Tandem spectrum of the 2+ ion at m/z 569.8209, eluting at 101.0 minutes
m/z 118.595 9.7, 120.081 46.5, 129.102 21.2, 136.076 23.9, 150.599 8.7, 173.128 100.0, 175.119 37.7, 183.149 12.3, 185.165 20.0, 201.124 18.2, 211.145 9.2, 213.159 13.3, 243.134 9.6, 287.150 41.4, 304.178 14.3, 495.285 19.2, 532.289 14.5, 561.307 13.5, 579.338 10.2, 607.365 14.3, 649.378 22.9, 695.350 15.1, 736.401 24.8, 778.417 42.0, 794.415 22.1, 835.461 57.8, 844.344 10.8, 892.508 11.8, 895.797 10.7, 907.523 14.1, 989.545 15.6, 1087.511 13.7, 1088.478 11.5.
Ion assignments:
175.119  y1
607.365  y5
736.401  y6
835.461  y7
304.178  b2
532.289  b4
695.350  b5
794.415  b6
287.150  b2-NH3
561.307  parent-NH3 2+
185.165  VI-CO internal
213.159  VI internal
120.081  imm(F)
136.076  imm(Y)
Match: FRVEYVIGR
Probability: 99%
Modifications: none
Chemical formula: C53H83N15O13
Intensity explained: 49%
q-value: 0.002
Protein: Coagulation factor XIII A chain (F13a1, Q8BH61)
Protein positions: 100-108
Observed mass: 1137.627 Da
Specificity: one end was not made by the enzyme
Order taken from the database: F1-R2, I7-G8

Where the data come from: The sample material stems from Mus musculus. The peptides come from proteins digested with trypsin. Tandem mass spectra were obtained on Orbitrap Exploris 480 by means of HCD fragmentation.